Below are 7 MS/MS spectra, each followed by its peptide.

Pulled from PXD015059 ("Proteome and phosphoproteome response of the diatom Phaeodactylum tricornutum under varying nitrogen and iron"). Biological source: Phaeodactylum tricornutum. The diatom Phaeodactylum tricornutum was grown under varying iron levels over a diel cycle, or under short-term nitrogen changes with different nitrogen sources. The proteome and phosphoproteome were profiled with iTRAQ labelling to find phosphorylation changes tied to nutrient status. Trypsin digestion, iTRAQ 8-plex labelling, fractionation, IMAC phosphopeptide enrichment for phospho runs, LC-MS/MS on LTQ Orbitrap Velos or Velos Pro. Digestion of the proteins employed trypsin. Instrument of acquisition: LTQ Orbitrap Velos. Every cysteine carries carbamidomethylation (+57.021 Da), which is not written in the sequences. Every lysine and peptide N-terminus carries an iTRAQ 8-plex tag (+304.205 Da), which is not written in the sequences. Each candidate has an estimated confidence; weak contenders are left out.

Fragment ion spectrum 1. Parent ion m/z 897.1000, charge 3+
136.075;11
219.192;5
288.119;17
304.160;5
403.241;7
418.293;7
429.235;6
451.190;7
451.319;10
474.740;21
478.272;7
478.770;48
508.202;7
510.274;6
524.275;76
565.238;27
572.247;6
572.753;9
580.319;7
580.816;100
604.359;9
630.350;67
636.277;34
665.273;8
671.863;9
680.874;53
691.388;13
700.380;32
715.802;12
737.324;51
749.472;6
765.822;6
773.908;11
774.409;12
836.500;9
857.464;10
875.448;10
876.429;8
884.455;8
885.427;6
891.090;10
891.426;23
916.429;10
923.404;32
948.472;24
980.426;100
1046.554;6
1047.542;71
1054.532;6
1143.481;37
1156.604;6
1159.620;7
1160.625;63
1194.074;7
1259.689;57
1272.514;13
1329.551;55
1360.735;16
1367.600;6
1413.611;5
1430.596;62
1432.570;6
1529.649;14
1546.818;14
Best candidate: LADSPCVLVTGEYGWTANM(ox)ER
Certainty: 0.99
Mods: oxidation on M19 | Chemical formula: C109[13C]7H181N30[15N]O38S2 | Precursor error: -1.8 ppm | Protein: Histidine kinase/HSP90-like ATPase domain-containing protein (PHATRDRAFT_55230, B7GES3) | Order taken from the database: A2-D3, P5-C6, E20-R21
Fragment assignments: 304.160 is y2 | 451.190 is y3 | 565.238 is y4 | 636.277 is y5 | 737.324 is y6 | 923.404 is y7 | 980.426 is y8 | 1143.481 is y9 | 572.247 is y9^2+ | 1272.514 is y10 | 1329.551 is y11 | 665.273 is y11^2+ | 1430.596 is y12 | 715.802 is y12^2+ | 1529.649 is y13 | 418.293 is b1 | 604.359 is b3 | 691.388 is b4 | 948.472 is b6 | 1047.542 is b7 | 1160.625 is b8 | 1259.689 is b9 | 1360.735 is b10 | 1546.818 is b12 | 916.429 is y8-64 | 891.090 is p-18^3+ | 891.426 is p-17^3+ | 288.119 is internal-TGE | 136.075 is imm. Y

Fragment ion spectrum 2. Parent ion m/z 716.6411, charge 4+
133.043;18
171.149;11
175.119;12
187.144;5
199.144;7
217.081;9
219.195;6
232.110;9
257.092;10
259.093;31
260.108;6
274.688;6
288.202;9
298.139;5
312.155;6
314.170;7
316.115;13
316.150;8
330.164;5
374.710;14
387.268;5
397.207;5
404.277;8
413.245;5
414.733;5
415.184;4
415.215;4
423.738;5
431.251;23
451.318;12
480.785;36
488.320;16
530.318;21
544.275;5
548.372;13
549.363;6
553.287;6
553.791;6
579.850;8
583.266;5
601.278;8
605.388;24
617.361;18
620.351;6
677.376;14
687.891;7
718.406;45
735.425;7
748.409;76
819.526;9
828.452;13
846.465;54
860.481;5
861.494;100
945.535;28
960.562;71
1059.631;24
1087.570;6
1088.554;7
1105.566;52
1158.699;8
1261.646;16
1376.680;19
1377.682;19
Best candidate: VTDGALVVVDTIDGVCVQTETVLR
Certainty: 0.99
Mods: only the fixed ones | Chemical formula: C116[13C]7H211N32[15N]O42S | Precursor error: +1.3 ppm | Protein: Tr-type G domain-containing protein (PTTT1_LOCUS10886, A0A8J9X1A3) | Order taken from the database: T2-D3, D10-I12, G14-V15
Fragment assignments: 175.119 is y1 | 288.202 is y2 | 387.268 is y3 | 488.320 is y4 | 617.361 is y5 | 718.406 is y6 | 846.465 is y7 | 423.738 is y7^2+ | 945.535 is y8 | 1105.566 is y9 | 553.287 is y9^2+ | 1261.646 is y11 | 1376.680 is y12 | 404.277 is b1 | 620.351 is b3 | 677.376 is b4 | 748.409 is b5 | 861.494 is b6 | 960.562 is b7 | 1059.631 is b8 | 1158.699 is b9 | 828.452 is y7-18 | 414.733 is y7-18^2+ | 1087.570 is y9-18 | 1088.554 is y9-17 | 544.275 is y9-18^2+ | 171.149 is internal-VV-28 | 199.144 is internal-VV | 217.081 is internal-TD | 298.139 is internal-VDT-18 | 312.155 is internal-DTI-18 | 314.170 is internal-VVD | 316.150 is internal-VDT | 330.164 is internal-DTI | 415.215 is internal-VVDT | 133.043 is imm. C(cam) | 553.791 is y9^2+ isotope | 1377.682 is y12 isotope

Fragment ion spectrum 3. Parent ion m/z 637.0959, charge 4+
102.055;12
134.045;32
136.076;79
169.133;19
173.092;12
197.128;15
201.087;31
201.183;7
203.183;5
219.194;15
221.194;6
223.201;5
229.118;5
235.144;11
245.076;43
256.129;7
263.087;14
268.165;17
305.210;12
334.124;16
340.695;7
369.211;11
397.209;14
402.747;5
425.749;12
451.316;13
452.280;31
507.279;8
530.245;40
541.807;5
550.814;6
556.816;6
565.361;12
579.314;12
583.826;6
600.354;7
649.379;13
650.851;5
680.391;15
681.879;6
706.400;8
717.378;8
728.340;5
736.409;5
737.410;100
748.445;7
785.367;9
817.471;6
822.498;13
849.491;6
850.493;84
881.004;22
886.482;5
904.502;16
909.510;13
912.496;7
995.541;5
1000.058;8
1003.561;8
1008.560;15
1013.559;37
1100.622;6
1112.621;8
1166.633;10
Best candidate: FLDGIYVSEKGPTPVAED
Certainty: 0.99
Mods: only the fixed ones | Chemical formula: C102[13C]14H181N25[15N]2O36 | Precursor error: -1.1 ppm | Protein: Large ribosomal subunit protein uL6 alpha-beta domain-containing protein (PHATRDRAFT_19025, B7FUB2) | Order taken from the database: S8-K10, P12-T13, P14-V15
Fragment assignments: 134.045 is y1 | 263.087 is y2 | 334.124 is y3 | 530.245 is y5 | 728.340 is y7 | 785.367 is y8 | 717.378 is y11^2+ | 452.280 is b1 | 565.361 is b2 | 680.391 is b3 | 737.410 is b4 | 850.493 is b5 | 1013.559 is b6 | 1112.621 is b7 | 881.004 is b10^2+ | 909.510 is b11^2+ | 1008.560 is b13^2+ | 245.076 is y2-18 | 995.541 is b6-18 | 1000.058 is b13-17^2+ | 822.498 is a5 | 169.133 is internal-PV-28 | 173.092 is internal-AE-28 | 197.128 is internal-PV | 201.087 is internal-AE | 229.118 is internal-LD | 256.129 is internal-GPT | 268.165 is internal-PVA | 369.211 is internal-TPVA | 397.209 is internal-PVAE | 649.379 is internal-SEK | 706.400 is internal-SEKG | 748.445 is internal-VSEK | 102.055 is imm. E | 136.076 is imm. Y | 305.210 is cleaved tag

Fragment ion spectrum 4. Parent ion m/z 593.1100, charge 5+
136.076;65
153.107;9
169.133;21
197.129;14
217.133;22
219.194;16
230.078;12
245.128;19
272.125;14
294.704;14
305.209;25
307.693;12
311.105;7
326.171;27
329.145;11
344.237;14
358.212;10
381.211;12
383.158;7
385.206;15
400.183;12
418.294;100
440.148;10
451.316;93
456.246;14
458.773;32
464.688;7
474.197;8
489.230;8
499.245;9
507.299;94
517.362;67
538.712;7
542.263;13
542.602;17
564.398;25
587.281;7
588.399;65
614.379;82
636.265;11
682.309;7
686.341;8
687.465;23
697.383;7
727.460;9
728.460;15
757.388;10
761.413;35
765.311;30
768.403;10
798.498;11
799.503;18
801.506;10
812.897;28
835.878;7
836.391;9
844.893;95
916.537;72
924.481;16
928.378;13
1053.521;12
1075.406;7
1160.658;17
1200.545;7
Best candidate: IVAVNDPFIPVEYM(ox)EYM(ox)YK
Certainty: 0.99
Mods: oxidation on M14 and oxidation on M17 | Chemical formula: C124[13C]14H209N27[15N]2O38S2 | Precursor error: -1.0 ppm | Protein: Glyceraldehyde-3-phosphate dehydrogenase (GapC4, Q2TSX2) | Order taken from the database: P7-F8, P10-E12
Fragment assignments: 451.316 is y1 | 614.379 is y2 | 307.693 is y2^2+ | 761.413 is y3 | 381.211 is y3^2+ | 924.481 is y4 | 1053.521 is y5 | 1200.545 is y6 | 682.309 is y7^2+ | 844.893 is y10^2+ | 418.294 is b1 | 517.362 is b2 | 588.399 is b3 | 687.465 is b4 | 801.506 is b5 | 916.537 is b6 | 1160.658 is b8 | 812.897 is y10-64^2+ | 835.878 is y10-18^2+ | 169.133 is internal-PV-28 | 197.129 is internal-PV | 217.133 is internal-PF-28 | 230.078 is internal-ND | 245.128 is internal-PF | 311.105 is internal-YM(ox) | 326.171 is internal-PVE | 329.145 is internal-VND | 358.212 is internal-PFI | 400.183 is internal-AVND | 440.148 is internal-EYM(ox) | 474.197 is internal-NDPF | 489.230 is internal-PVEY | 636.265 is internal-PVEYM(ox) | 765.311 is internal-PVEYM(ox)E | 136.076 is imm. Y | 305.209 is cleaved tag

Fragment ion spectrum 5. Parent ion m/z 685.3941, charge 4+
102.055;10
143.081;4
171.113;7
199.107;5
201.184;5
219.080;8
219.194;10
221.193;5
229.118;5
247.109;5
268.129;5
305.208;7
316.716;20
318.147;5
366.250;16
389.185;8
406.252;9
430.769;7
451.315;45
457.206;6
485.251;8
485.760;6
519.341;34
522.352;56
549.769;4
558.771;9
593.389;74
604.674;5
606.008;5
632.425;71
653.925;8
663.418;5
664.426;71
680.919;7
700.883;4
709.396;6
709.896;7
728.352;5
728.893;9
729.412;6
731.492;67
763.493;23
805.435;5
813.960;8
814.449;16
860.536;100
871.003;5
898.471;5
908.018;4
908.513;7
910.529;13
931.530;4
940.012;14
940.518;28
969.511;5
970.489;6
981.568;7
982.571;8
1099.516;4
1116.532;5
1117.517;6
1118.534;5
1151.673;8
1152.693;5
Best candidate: TILVEPTSGNTGIGLAM(ox)VAAAK
Certainty: 0.99
Mods: oxidation on M17 | Chemical formula: C106[13C]14H208N30[15N]2O37S | Precursor error: -1.3 ppm | Protein: Tryptophan synthase beta chain-like PALP domain-containing protein (PTTT1_LOCUS30265, A0A8J9T8I4) | Order taken from the database: T1-I2, P6-I13, G14-L15
Fragment assignments: 451.315 is y1 | 522.352 is y2 | 593.389 is y3 | 664.426 is y4 | 763.493 is y5 | 910.529 is y6 | 981.568 is y7 | 1151.673 is y9 | 940.012 is y17^2+ | 519.341 is b2 | 632.425 is b3 | 731.492 is b4 | 860.536 is b5 | 908.018 is y17-64^2+ | 143.081 is internal-AA | 171.113 is internal-GI | 199.107 is internal-PT | 219.080 is internal-AM(ox) | 229.118 is internal-VE | 247.109 is internal-M(ox)V | 318.147 is internal-AM(ox)V | 389.185 is internal-GLAM(ox) | 102.055 is imm. E | 908.513 is y17-64^2+ isotope | 940.518 is y17^2+ isotope | 982.571 is y7 isotope

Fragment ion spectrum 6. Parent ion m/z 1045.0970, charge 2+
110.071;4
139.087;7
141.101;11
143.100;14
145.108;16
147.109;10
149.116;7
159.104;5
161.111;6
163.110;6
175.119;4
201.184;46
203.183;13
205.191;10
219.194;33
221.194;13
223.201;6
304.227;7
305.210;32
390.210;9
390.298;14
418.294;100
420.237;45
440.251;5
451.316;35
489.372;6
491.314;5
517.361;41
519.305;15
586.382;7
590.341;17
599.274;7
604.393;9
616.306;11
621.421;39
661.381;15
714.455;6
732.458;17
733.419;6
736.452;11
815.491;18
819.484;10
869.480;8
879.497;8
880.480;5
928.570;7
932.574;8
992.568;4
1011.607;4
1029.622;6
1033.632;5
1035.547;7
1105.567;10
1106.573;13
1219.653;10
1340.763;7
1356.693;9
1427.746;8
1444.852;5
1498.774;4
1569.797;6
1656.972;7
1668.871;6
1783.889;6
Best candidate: IVSQM(ox)LTLM(ox)DGLK
Certainty: 0.99
Mods: oxidation on M5 and oxidation on M9 | Chemical formula: C77[13C]14H161N21[15N]2O27S2 | Precursor error: +0.5 ppm | Protein: Cell division cycle protein 48 (hCdc48, B5Y3R0) | Order taken from the database: T7-M9, G11-L12
Fragment assignments: 451.316 is y1 | 621.421 is y3 | 736.452 is y4 | 418.294 is b1 | 517.361 is b2 | 604.393 is b3 | 732.458 is b4 | 879.497 is b5 | 992.568 is b6 | 819.484 is y5-64 | 586.382 is b3-18 | 815.491 is b5-64 | 928.570 is b6-64 | 1029.622 is b7-64 | 390.298 is a1 | 489.372 is a2 | 305.210 is cleaved tag

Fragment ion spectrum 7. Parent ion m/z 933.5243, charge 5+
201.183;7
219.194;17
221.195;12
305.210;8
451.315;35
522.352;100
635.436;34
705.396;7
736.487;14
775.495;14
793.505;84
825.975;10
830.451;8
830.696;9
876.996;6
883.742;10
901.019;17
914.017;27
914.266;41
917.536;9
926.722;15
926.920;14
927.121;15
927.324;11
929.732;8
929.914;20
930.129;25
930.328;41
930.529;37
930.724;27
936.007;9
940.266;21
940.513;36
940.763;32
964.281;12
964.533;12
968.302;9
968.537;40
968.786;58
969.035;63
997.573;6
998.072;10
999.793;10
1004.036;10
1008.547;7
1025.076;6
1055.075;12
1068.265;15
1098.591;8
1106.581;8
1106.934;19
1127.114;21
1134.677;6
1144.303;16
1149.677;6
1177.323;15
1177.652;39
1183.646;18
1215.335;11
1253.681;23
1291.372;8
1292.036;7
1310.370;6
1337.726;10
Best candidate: LTADKANNTLTIEDSGIGM(ox)TKVDLVNNLGTIAK
Certainty: 0.99
Mods: oxidation on M19 | Chemical formula: C174[13C]28H348N52[15N]4O65S | Precursor error: -7.2 ppm | Protein: Heat shock protein 90 (Q5DK78) | Order taken from the database: L1-D4, K5-L10, T11-E13, G18-V22, D23-L24, N27-L28
Fragment assignments: 451.315 is y1 | 522.352 is y2 | 635.436 is y3 | 736.487 is y4 | 793.505 is y5 | 1134.677 is y8 | 1149.677 is y16^2+ | 705.396 is b4 | 825.975 is b10^2+ | 997.573 is b13^2+ | 1055.075 is b14^2+ | 1098.591 is b15^2+ | 1127.114 is b16^2+ | 1183.646 is b17^2+ | 1068.265 is b22^3+ | 1144.303 is b24^3+ | 1177.323 is b25^3+ | 1215.335 is b26^3+ | 775.495 is y5-18 | 929.914 is p-18^5+ | 930.129 is p-17^5+ | 305.210 is cleaved tag | 930.328 is p-17^5+ isotope | 930.529 is p-17^5+ 2nd isotope | 930.724 is p-17^5+ 3rd isotope | 998.072 is b13^2+ isotope | 1177.652 is b25^3+ isotope